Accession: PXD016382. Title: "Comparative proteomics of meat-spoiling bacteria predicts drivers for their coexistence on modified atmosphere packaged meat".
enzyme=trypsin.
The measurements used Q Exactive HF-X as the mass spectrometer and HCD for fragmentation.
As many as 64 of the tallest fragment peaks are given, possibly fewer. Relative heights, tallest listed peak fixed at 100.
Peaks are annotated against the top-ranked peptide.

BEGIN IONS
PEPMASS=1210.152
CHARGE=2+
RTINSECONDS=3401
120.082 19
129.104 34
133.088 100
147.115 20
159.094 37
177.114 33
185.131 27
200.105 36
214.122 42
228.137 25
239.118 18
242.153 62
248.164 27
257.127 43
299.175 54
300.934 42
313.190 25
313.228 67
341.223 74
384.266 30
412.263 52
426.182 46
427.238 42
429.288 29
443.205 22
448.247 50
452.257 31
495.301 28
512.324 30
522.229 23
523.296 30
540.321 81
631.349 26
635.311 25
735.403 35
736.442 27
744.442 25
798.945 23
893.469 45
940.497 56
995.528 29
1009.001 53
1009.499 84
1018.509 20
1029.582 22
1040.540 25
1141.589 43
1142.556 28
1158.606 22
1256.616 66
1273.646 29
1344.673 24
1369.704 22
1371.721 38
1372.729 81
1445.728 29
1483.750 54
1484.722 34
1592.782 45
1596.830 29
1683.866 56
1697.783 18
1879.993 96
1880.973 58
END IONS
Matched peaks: 120.082 Imm-F; 129.104 y1-18; 147.115 y1; 185.131 b2; 200.105 int. AQ; 228.137 int. LN; 242.153 b3; 248.164 y2; 299.175 int. VAQ; 313.228 a4; 341.223 b4; 384.266 a5; 412.263 b5; 448.247 y4; 512.324 a6; 523.296 b6-17; 540.321 b6; 735.403 y7; 736.442 b8; 893.469 y9; 940.497 y18^2; 995.528 y19-18^2; 1040.540 y10; 1141.589 y11; 1256.616 y12; 1369.704 y13; 1483.750 y14; 1596.830 y15; 1683.866 y16; 1879.993 y18
Hits:
1. AIGVAQPVSLNIDTFGTSTVAETK 0.99
Modified residues: none
Chemical formula: C106H175N27O37
Calculated mass: 2418.2642 Da
Intensity explained: 51%
Backbone bonds with an ion: 17 of 23
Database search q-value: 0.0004
Protein match: S-adenosylmethionine synthase (metK, A0A9Q3XTL1)
Position in protein: 304-327
Species: Leuconostoc gasicomitatum
Specificity: one end was not made by the enzyme
Order taken from the database: A1-I2, P7-V8, G16-T17, S18-V20, A21-E22